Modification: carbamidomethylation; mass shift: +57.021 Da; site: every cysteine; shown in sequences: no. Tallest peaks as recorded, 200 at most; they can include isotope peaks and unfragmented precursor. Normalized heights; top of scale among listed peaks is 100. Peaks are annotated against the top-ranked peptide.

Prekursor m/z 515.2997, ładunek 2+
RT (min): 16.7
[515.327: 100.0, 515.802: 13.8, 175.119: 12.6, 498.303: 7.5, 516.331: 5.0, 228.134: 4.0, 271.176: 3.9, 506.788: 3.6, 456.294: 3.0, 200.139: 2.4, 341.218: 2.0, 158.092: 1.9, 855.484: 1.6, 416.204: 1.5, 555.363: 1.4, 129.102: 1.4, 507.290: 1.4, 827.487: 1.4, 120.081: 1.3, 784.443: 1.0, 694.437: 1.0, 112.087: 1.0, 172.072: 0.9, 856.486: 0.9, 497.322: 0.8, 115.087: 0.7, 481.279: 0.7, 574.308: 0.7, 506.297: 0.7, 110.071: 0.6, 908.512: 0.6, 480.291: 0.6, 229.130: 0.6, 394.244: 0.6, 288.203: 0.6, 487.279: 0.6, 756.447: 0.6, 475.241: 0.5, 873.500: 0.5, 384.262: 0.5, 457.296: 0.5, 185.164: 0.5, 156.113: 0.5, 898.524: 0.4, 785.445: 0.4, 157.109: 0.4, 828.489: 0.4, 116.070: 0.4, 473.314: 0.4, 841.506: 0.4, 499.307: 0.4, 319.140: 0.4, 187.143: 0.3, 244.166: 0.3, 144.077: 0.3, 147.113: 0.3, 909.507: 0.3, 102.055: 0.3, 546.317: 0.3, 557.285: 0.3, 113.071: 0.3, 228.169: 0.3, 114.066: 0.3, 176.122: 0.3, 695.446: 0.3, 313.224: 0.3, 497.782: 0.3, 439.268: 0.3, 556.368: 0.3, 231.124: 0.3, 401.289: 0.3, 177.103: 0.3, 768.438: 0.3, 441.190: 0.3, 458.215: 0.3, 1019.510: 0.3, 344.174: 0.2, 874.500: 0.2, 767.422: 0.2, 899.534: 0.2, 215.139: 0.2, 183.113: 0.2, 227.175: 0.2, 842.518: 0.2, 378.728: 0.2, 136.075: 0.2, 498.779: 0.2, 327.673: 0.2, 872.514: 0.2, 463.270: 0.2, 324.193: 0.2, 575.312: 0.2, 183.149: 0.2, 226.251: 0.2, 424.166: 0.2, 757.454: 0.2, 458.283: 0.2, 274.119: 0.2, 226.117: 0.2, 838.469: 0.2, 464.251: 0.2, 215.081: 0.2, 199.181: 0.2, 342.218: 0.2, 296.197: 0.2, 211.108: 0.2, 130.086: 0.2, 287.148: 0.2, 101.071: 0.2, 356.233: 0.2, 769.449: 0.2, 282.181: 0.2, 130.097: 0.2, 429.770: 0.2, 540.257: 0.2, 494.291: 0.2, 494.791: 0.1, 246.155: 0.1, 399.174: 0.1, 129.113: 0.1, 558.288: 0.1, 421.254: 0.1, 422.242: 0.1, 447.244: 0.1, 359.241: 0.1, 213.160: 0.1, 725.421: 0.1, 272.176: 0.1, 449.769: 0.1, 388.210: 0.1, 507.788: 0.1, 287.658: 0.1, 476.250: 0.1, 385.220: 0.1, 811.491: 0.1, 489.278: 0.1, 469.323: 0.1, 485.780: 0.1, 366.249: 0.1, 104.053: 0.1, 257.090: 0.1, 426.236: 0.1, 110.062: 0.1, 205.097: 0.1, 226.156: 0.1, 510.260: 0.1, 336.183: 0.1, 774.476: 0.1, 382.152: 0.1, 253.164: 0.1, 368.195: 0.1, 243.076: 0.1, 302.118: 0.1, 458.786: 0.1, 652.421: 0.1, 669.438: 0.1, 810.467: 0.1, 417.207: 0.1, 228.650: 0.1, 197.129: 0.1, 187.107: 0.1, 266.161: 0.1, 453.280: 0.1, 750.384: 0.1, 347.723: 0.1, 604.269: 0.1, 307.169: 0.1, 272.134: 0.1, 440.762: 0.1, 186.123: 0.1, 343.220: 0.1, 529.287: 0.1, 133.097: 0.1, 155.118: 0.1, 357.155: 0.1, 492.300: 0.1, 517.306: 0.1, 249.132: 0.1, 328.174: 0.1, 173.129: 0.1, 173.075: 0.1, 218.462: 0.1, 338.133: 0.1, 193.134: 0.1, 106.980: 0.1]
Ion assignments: 175.119 [y1 +R], 246.155 [y2 +A], 359.241 [y3 +L], 456.294 [y4 +P], 228.650 [y4++], 555.363 [y5 +V], 356.233 [y6++ +R], 429.770 [y7++ +F], 458.283 [y8++ +G], 172.072 [b2 +NG], 319.140 [b3 +F], 475.241 [b4 +R], 574.308 [b5 +V], 287.658 [b5++], 336.183 [b6++ +P], 784.443 [b7 +L], 855.484 [b8 +A], 157.109 [y1-H2O], 158.092 [y1-NH3], 229.130 [y2-NH3], 439.268 [y4-NH3], 694.437 [y6-NH3], 347.723 [y6-NH3++], 841.506 [y7-NH3], 421.254 [y7-NH3++], 898.524 [y8-NH3], 449.769 [y8-NH3++], 458.215 [b4-NH3], 557.285 [b5-NH3], 327.673 [b6-NH3++], 767.422 [b7-NH3], 144.077 [a2], 447.244 [a4], 546.317 [a5], 756.447 [a7], 827.487 [a8], 506.297 [precursor-H2O++], 506.788 [precursor-NH3++], 177.103 [int(GF-CO)], 197.129 [int(VP)], 205.097 [int(GF)], 282.181 [int(PLA)], 112.087 [imm. R-NH3], 120.081 [imm. F], 129.113 [imm. R], 173.075 [b2 iso1], 176.122 [y1 iso1], 328.174 [b6-NH3++ iso1], 457.296 [y4 iso1], 458.786 [y8++ iso1], 507.290 [precursor-NH3++ iso1], 507.788 [precursor-NH3++ iso2], 556.368 [y5 iso1], 558.288 [b5-NH3 iso1], 575.312 [b5 iso1], 695.446 [y6-NH3 iso1], 757.454 [a7 iso1], 785.445 [b7 iso1], 828.489 [a8 iso1], 856.486 [b8 iso1], 899.534 [y8-NH3 iso1]
ID: NGFRVPLAR
Confidence: 0.99
Modifications: none; Matched intensity: 21%; Backbone bonds with an ion: 8 of 8; Measured neutral mass: 1028.585 Da; Residues the ladder does not order: none

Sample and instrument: Digested with trypsin. The measurements were made on Orbitrap Exploris 480.